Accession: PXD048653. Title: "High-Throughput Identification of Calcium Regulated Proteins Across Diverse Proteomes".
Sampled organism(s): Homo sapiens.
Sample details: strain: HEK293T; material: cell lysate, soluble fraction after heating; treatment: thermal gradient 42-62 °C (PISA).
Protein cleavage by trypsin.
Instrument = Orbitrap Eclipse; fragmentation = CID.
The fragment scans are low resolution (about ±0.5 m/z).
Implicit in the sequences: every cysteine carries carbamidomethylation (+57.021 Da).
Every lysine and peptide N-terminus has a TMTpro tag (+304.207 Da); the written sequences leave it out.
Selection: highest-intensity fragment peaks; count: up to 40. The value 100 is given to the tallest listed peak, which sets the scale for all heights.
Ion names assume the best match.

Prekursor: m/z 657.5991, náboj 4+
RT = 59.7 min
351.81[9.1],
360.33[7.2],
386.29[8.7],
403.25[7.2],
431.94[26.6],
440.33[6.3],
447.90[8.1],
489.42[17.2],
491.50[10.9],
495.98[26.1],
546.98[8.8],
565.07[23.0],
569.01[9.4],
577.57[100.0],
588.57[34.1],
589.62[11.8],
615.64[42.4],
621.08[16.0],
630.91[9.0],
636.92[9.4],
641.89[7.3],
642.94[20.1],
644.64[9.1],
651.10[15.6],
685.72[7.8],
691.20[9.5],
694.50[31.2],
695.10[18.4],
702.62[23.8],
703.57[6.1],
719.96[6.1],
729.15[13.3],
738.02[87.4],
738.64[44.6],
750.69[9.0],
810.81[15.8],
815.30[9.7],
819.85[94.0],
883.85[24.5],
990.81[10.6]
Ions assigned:
* 447.90 = y_5 2+
* 491.50 = y_6 2+
* 565.07 = y_7 2+
* 615.64 = y_8 2+
* 651.10 = y_9 2+
* 694.50 = y_10 2+
* 738.02 = y_11 2+
* 819.85 = y_12 2+
* 546.98 = y_12 3+
* 883.85 = y_13 2+
* 489.42 = b_2
* 588.57 = b_3
* 702.62 = b_4
* 990.81 = b_6
* 577.57 = b_7 2+
* 750.69 = b_11 2+
* 641.89 = y_9-H2O 2+
* 729.15 = y_11-H2O 2+
* 691.20 = b_10-H2O 2+
* 815.30 = b_12-H2O 2+
* 589.62 = b_3 13C
* 703.57 = b_4 13C
Matches:
#1 ALVNCQYSSATFSTGERK - 99%
Calculated mass: 2626.3670 Da | Error: +0.1 ppm | Intensity explained: 70% | Protein: Exosome complex component RRP41 (EXOSC4, Q9NPD3) | Location: 70-87 | Observed mass: 2626.367 Da | Order taken from the database: A1-L2, T14-K18